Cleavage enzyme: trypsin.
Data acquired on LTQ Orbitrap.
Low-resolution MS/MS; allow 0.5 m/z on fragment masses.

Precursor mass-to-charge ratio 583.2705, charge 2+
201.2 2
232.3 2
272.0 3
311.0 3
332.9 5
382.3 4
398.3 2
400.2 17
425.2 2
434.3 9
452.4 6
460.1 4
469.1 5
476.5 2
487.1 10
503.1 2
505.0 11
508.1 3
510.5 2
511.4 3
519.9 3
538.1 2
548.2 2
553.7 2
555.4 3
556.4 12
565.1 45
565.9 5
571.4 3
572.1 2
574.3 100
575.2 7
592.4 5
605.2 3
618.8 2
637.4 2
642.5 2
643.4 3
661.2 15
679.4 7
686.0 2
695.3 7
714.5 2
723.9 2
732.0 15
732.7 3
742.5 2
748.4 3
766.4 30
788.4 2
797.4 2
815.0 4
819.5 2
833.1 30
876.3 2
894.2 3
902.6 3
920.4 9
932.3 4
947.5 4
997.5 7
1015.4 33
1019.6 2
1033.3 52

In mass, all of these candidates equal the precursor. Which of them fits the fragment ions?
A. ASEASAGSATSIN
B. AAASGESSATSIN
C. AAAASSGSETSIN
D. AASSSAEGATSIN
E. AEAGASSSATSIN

Selected: E, AEAGASSSATSIN. How many b and y ions does each candidate match? 10 for A, 12 for B, 6 for C, 8 for D and 17 for E.

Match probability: 99%
Peak annotations:
1033.3  b12
1015.4  b12-H2O
833.1  b10
766.4  y8
400.2  b5
732.0  b9
661.2  b8
556.4  b7-H2O
505.0  y5
487.1  b6
920.4  b11
434.3  y4
679.4  y7
469.1  b6-H2O
592.4  y6
947.5  y11-H2O
382.3  b5-H2O
272.0  b3
748.4  y8-H2O
311.0  b4-H2O
876.3  y10-H2O
201.2  b2